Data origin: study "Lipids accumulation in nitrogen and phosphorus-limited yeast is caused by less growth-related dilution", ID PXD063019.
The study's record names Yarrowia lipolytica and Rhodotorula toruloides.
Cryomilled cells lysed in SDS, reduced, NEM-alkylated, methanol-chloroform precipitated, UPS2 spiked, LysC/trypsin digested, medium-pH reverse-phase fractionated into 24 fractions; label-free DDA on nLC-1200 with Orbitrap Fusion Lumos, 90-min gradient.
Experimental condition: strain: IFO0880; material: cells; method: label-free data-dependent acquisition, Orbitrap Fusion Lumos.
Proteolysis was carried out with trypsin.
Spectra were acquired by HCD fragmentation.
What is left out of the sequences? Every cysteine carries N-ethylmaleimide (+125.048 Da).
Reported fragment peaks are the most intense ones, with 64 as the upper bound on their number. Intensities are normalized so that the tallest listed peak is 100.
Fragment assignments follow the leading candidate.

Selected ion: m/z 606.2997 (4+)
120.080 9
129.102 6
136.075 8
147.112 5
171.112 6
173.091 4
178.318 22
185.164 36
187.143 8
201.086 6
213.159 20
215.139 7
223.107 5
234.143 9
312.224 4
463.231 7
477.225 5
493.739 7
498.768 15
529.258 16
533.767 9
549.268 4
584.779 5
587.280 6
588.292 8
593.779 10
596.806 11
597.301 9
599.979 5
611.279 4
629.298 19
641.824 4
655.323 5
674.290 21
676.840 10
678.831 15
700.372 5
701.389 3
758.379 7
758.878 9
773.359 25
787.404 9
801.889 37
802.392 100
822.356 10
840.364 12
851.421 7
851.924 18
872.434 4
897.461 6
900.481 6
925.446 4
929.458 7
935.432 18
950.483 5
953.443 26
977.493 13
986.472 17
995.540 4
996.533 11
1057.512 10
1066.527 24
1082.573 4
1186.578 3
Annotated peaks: 129.102 is y1-18 | 147.112 is y1 | 477.225 is b9^2 | 493.739 is y10^2 | 529.258 is y11^2 | 533.767 is b10^2 | 584.779 is y12-18^2 | 593.779 is y12^2 | 629.298 is y13^2 | 674.290 is y6 | 678.831 is y14^2 | 773.359 is y7 | 822.356 is b8-18 | 840.364 is b8 | 872.434 is y8 | 925.446 is a9 | 929.458 is y9 | 935.432 is b9-18 | 953.443 is b9 | 986.472 is y10 | 1057.512 is y11 | 1066.527 is b10
Possible identities:
1) VWDHASGSLLVAEAGGVVSDMHGK (confidence 0.65)
2) VWDHASGSILVAEAGGVVSDMHGK (confidence 0.30)